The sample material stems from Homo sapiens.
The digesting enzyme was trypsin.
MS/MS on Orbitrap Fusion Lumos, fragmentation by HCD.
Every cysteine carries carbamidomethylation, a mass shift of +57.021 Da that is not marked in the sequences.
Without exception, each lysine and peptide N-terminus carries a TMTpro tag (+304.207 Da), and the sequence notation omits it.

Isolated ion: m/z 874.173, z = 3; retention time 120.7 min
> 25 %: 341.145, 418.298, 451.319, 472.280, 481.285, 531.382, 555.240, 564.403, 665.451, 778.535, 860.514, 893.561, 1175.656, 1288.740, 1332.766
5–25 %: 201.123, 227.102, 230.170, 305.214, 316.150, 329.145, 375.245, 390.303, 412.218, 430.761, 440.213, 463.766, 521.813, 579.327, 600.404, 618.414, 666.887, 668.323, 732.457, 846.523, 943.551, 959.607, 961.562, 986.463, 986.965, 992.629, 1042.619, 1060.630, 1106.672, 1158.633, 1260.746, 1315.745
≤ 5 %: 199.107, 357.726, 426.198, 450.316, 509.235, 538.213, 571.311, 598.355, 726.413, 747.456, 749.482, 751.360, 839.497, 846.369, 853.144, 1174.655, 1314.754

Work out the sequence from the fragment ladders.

The precursor has m/z 874.173 and charge 3+, which gives a neutral mass of 2619.497 Da.

y series read C-terminus first; origin at water plus a proton (19.018):
y1 451.319: +432.301 = K(+304.21)
y2 564.403: +113.084 = L/I
y3 665.451: +101.048 = T
y4 778.535: +113.084 = L/I
y5 893.561: +115.026 = D
y6 992.629: +99.068 = V
y7 1106.672: +114.043 = N
y9 1332.766: +226.094 = a gap (could be E + P, in either order)
The last y ion falls 1287.74 short of MH+, which corresponds to a stretch of undetermined residues

Beginning at a proton (1.007), read the b ions from the N-terminus:
b1 418.298: +417.291 = L/I with the terminal +304.21
b2 531.382: +113.084 = L/I
b3 618.414: +87.032 = S
b4 732.457: +114.043 = N
b5 860.514: +128.057 = Q
b6 961.562: +101.048 = T
b7 1060.630: +99.068 = V
b8 1175.656: +115.026 = D
b9 1288.740: +113.084 = L/I

Sequence with mass gaps: LLSNQTVDL{226.094}NVDLTLK. L stands for leucine or isoleucine, which have the same mass.

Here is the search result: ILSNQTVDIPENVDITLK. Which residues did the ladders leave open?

PE weighs 226.095, for the gap of 226.094.
The whole peptide comes to 2619.498 Da, against 2619.497 measured.

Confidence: firm, 99%
Annotated peaks: 199.11 = int PE-CO, 201.12 = int LS, 227.10 = int PE, 305.21 = intact tag, 316.15 = int TVD, 329.15 = int NVD, 341.15 = int PEN, 390.30 = a1, 418.30 = b1, 440.21 = int PENV, 451.32 = y1, 531.38 = b2, 555.24 = int PENVD, 564.40 = y2, 600.40 = b3-H2O, 618.41 = b3, 665.45 = y3, 666.89 = y9++, 668.32 = int PENVDI, 732.46 = b4, 778.54 = y4, 860.51 = b5, 893.56 = y5, 943.55 = b6-H2O, 961.56 = b6, 992.63 = y6, 1042.62 = b7-H2O, 1060.63 = b7, 1106.67 = y7, 1158.63 = b8-NH3, 1175.66 = b8, 1260.75 = a9, 1288.74 = b9, 1314.75 = y9-H2O, 1315.75 = y9-NH3, 1332.77 = y9